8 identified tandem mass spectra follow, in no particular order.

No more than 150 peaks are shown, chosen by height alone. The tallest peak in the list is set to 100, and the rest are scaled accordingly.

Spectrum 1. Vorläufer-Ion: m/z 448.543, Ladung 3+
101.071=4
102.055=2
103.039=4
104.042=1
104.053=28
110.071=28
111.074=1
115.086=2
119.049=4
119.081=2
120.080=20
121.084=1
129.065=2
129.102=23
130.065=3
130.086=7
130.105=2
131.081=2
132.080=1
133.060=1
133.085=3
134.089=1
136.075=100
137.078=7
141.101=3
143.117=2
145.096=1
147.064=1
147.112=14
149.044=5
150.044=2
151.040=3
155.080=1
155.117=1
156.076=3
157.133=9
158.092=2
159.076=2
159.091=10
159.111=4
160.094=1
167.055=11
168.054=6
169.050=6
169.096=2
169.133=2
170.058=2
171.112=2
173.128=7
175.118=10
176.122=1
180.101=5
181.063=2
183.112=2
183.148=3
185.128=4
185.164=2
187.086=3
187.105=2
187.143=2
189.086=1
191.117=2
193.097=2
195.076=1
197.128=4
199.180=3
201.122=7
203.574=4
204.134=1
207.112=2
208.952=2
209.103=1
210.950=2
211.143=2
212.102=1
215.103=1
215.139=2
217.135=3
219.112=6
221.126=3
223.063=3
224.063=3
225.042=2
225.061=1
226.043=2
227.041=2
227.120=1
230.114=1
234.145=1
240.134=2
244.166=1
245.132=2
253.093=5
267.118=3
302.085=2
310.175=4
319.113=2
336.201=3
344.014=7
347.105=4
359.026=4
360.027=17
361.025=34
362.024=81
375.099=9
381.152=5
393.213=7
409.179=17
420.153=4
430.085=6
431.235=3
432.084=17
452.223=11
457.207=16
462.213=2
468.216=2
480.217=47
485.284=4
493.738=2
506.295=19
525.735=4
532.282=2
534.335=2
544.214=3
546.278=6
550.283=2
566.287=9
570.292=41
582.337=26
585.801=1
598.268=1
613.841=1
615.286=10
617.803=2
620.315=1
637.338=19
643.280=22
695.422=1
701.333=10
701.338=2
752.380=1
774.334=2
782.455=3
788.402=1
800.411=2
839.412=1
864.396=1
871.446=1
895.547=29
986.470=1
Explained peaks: 147.112 y1; 310.175 y2; 457.207 y3; 570.292 y4; 701.333 y5; 864.396 y6; 468.216 y7^2; 253.093 b2; 409.179 b4; 480.217 b5; 643.280 b6; 774.334 b7; 129.102 y1-H2O; 130.086 y1-NH3; 393.213 y3-CH4SO; 506.295 y4-CH4SO; 637.338 y5-CH4SO; 462.213 b5-H2O; 452.223 a5; 615.286 a6; 104.053 Imm-M; 110.071 Imm-H; 136.075 Imm-Y; 111.074 Imm-H isotope; 130.105 y1-H2O isotope; 137.078 Imm-Y isotope
Possible identities:
#1 HDVGAYMLM(ox)YK - very strong, 99%
PTMs: oxidation on M9
Calculated monoisotopic mass: 1342.6050 Da
Protein: DNA-dependent protein kinase catalytic subunit (PRKDC, P78527)

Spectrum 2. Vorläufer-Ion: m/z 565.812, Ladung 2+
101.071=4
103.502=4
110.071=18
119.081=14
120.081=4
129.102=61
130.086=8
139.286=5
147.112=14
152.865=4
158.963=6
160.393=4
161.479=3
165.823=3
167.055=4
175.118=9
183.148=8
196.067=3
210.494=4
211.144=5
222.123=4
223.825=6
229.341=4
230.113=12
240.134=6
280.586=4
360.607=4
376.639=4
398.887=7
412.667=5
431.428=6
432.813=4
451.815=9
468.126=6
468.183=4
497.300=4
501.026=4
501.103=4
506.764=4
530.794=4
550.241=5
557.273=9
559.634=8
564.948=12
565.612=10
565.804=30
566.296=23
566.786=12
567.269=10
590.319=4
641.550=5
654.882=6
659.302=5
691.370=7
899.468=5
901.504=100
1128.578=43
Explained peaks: 147.112 y1; 590.319 y5; 691.370 y6; 901.504 y8; 230.113 b2; 129.102 y1-H2O; 130.086 y1-NH3; 101.071 Imm-Q
Possible identities:
#1 TQPITSAERK - strong, 90%
PTMs: none
Calculated monoisotopic mass: 1129.6091 Da
Protein: Supervillin (SVIL, O95425)

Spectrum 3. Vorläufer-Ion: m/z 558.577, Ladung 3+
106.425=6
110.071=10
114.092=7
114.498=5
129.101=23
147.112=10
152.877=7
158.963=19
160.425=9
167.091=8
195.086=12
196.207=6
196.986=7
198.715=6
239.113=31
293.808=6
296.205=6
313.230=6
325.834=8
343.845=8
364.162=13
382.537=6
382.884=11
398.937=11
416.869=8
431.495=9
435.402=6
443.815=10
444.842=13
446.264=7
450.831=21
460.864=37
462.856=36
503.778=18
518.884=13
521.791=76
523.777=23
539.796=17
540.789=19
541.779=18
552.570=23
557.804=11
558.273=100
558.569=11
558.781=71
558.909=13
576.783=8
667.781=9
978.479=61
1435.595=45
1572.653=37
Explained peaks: 147.112 y1; 364.162 y3; 667.781 y12^2; 1435.595 y13; 1572.653 y14; 239.113 b2; 129.101 y1-H2O; 552.570 precursor-H2O^3; 558.569 precursor^3; 110.071 Imm-H
Possible identities:
#1 THTGERPNAC(cam)ADC(cam)GK - strong, 90%
PTMs: carbamidomethylation on C10 and carbamidomethylation on C13
Calculated monoisotopic mass: 1672.7046 Da
Protein: Zinc finger protein 787 (ZNF787, Q6DD87)

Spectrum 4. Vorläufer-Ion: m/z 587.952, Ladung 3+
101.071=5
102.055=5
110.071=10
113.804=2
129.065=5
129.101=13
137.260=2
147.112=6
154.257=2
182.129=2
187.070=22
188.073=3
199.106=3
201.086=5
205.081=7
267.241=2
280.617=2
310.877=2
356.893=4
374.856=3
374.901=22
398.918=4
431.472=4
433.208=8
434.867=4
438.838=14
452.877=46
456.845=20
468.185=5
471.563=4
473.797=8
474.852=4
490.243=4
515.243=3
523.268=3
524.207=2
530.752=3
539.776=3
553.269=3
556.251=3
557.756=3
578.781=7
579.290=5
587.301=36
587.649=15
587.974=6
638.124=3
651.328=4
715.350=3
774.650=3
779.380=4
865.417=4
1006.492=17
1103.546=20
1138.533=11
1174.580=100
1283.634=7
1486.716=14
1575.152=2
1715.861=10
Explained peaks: 205.081 y2; 1006.492 b9; 1103.546 b10; 651.328 b12^2; 715.350 b13^2; 1486.716 b14; 779.380 b15^2; 187.070 y2-H2O; 1283.634 b12-H2O; 101.071 Imm-Q; 102.055 Imm-E; 110.071 Imm-H; 188.073 y2-H2O isotope
Possible identities:
#1 HKKPEAGEEPPTQGAEG - strong, 90%
PTMs: none
Calculated monoisotopic mass: 1760.8329 Da
Protein: PHD and RING finger domain-containing protein 1 (PHRF1, Q9P1Y6)

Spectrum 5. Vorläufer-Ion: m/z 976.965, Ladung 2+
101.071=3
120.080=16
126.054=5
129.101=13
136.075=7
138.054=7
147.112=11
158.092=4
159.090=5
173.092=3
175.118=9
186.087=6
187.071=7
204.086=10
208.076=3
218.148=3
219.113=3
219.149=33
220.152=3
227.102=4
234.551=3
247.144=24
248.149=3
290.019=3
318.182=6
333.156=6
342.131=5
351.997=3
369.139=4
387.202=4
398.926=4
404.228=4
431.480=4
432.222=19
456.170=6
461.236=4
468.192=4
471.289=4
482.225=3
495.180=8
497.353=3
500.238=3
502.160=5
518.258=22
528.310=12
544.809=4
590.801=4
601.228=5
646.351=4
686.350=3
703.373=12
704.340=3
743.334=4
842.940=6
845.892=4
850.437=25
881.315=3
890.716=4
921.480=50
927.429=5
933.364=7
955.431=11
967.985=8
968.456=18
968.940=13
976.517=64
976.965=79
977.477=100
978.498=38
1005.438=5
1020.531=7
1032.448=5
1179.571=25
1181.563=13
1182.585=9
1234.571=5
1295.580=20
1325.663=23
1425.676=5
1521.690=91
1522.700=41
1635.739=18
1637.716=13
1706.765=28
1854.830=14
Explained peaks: 147.112 y1; 218.148 y2; 461.236 y4; 518.258 y5; 646.351 y6; 703.373 y7; 850.437 y8; 921.480 y9; 1020.531 y10; 590.801 y11^2; 1295.580 y12; 1521.690 y14; 1635.739 y15; 1706.765 y16; 927.429 y17^2; 247.144 b2; 318.182 b3; 432.222 b4; 933.364 b8; 1032.448 b9; 129.101 y1-H2O; 500.238 y5-H2O; 686.350 y7-NH3; 219.149 a2; 404.228 a4; 968.456 precursor-NH3^2; 976.965 precursor^2; 158.092 int. AN-CO; 186.087 int. AN; 187.071 int. GE; 219.113 int. FA; 227.102 int. PE; 333.156 int. FAN; 342.131 int. PED; 456.170 int. NPED; 502.160 int. PEDC(cam); 601.228 int. PEDC(cam)V; 120.080 Imm-F; 220.152 a2 isotope; 248.149 b2 isotope; 1522.700 y14 isotope
Possible identities:
#1 VFANPEDC(cam)VAFGKGENAK - very strong, 99%
PTMs: carbamidomethylation on C8
Calculated monoisotopic mass: 1951.9098 Da
Protein: Microsomal glutathione S-transferase 1 (MGST1, P10620)

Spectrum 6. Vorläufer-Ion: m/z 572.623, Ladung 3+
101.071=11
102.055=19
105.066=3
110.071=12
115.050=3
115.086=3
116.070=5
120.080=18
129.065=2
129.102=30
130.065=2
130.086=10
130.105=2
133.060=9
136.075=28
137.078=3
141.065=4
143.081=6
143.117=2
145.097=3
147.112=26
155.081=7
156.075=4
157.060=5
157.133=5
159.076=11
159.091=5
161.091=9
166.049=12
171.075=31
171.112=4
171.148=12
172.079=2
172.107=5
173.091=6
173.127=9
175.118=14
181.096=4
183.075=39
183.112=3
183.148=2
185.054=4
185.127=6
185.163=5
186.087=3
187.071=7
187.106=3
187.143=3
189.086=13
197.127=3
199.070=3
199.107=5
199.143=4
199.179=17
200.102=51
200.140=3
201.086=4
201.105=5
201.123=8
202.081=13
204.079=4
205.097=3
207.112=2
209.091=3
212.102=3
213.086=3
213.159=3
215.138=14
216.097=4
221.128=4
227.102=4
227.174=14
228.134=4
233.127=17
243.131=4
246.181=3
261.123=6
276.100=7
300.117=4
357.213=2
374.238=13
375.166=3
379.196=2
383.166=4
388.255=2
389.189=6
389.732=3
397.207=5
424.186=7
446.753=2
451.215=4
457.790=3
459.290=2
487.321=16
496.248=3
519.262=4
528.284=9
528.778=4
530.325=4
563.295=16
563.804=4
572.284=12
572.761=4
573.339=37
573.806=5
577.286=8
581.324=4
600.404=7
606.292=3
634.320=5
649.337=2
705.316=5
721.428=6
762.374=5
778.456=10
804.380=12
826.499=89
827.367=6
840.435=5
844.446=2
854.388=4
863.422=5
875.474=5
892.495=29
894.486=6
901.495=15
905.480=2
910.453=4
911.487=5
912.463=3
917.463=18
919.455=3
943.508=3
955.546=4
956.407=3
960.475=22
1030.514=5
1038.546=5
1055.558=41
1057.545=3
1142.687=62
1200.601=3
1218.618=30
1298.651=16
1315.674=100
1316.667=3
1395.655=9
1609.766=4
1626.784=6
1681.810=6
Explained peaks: 147.112 y1; 374.238 y3; 487.321 y4; 721.428 y6; 778.456 y7; 389.732 y7^2; 892.495 y8; 446.753 y8^2; 1055.558 y9; 528.284 y9^2; 1218.618 y10; 1315.674 y11; 200.102 b2; 129.102 y1-H2O; 130.086 y1-NH3; 357.213 y3-NH3; 875.474 y8-NH3; 1298.651 y11-NH3; 1626.784 y14-H2O; 183.075 b2-NH3; 383.166 b4-H2O; 172.107 a2; 375.166 int. NPY; 424.186 int. PYY; 101.071 Imm-Q; 110.071 Imm-H; 136.075 Imm-Y; 130.105 y1-H2O isotope; 137.078 Imm-Y isotope; 201.105 b2 isotope; 1316.667 y11 isotope
Possible identities:
#1 AQSNPYYNGPHLNLK - very strong, 99%
PTMs: none
Calculated monoisotopic mass: 1714.8427 Da
Protein: LIM domain only protein 7 (LMO7, Q8WWI1)

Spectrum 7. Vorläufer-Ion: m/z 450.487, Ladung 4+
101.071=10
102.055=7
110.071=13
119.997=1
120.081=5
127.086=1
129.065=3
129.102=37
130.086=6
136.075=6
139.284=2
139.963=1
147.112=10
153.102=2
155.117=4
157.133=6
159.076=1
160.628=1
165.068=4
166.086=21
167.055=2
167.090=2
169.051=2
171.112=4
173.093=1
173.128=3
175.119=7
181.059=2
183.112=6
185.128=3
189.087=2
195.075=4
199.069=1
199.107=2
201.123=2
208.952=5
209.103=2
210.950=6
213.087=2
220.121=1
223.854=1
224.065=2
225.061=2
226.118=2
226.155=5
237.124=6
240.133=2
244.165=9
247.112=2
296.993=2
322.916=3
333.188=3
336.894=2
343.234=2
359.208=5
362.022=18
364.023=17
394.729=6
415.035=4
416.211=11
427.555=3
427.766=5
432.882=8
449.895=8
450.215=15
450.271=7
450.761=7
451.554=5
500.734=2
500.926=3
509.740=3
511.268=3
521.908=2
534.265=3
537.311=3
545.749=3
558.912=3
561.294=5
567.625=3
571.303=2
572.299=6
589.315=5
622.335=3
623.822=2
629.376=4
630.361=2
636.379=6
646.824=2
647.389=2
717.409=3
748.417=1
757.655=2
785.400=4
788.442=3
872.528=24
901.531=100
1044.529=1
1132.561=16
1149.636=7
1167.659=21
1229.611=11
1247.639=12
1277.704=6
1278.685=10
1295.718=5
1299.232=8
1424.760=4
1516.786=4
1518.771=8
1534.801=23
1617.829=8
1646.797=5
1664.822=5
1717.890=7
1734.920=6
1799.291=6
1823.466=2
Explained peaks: 147.112 y1; 244.165 y2; 647.389 y5; 872.528 y7; 1167.659 y10; 1295.718 y11; 1424.760 y12; 247.112 b2; 129.102 y1-H2O; 130.086 y1-NH3; 226.155 y2-H2O; 630.361 y5-NH3; 1149.636 y10-H2O; 1277.704 y11-H2O; 1278.685 y11-NH3; 1534.801 y13-H2O; 183.112 b2-CH4SO; 629.376 int. PKFQK; 101.071 Imm-Q; 102.055 Imm-E; 110.071 Imm-H; 120.081 Imm-F
Possible identities:
#1 VM(ox)QEQGTHPKFQKPK - very strong, 99%
PTMs: oxidation on M2
Calculated monoisotopic mass: 1797.9196 Da
Protein: Myosin-9 (MYH9, P35579)

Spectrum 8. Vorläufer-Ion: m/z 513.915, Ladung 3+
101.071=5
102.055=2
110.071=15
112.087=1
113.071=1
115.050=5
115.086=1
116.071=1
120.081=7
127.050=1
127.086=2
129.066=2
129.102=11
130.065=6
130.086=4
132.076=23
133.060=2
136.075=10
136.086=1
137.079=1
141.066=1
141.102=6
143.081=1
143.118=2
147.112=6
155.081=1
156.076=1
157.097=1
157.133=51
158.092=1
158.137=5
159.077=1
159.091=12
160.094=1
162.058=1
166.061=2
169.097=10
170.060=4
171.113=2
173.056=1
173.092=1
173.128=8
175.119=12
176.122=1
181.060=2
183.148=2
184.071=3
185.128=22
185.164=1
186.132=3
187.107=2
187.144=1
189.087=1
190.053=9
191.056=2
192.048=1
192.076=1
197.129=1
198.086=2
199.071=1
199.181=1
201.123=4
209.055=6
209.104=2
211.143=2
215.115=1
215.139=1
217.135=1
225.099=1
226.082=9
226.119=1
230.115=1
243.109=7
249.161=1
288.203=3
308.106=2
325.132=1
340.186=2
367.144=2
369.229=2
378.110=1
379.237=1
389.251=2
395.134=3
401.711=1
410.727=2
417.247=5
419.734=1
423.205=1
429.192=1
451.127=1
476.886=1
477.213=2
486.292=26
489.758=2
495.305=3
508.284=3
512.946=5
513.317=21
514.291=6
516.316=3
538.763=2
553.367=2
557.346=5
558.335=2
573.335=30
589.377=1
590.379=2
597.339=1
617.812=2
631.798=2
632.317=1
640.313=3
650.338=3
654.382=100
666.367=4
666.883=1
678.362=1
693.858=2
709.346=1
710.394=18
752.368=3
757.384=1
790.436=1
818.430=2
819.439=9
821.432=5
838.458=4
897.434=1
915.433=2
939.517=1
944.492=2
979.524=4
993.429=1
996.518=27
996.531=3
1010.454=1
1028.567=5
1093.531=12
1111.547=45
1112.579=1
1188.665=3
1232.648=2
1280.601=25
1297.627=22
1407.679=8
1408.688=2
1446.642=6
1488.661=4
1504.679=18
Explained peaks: 175.119 y1; 288.203 y2; 417.247 y3; 516.316 y4; 573.335 y5; 710.394 y6; 838.458 y7; 419.734 y7^2; 996.518 y9; 1111.547 y10; 1297.627 y11; 243.109 b2; 429.192 b3; 158.092 y1-NH3; 821.432 y7-NH3; 410.727 y7-H2O^2; 489.758 y9-H2O^2; 1093.531 y10-H2O; 1280.601 y11-NH3; 640.313 y11-H2O^2; 1407.679 y12-H2O; 225.099 b2-H2O; 226.082 b2-NH3; 215.115 a2; 101.071 Imm-Q; 102.055 Imm-E; 110.071 Imm-H; 112.087 Imm-R-NH3; 159.091 Imm-W; 160.094 Imm-W isotope; 176.122 y1 isotope; 1408.688 y12-H2O isotope
Possible identities:
#1 NQWDGTQHGVELR - very strong, 99%
PTMs: none
Calculated monoisotopic mass: 1538.7226 Da
Protein: Utrophin (UTRN, P46939)

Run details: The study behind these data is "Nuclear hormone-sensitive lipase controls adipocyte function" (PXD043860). In terms of species, the sample is from Homo sapiens. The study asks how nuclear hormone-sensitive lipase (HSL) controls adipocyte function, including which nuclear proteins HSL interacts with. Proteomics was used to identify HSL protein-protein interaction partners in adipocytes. For digestion, trypsin was used. Run on Q Exactive. These are deconvoluted peaks, so an ion of higher charge, the precursor included, can appear at its 1+ m/z.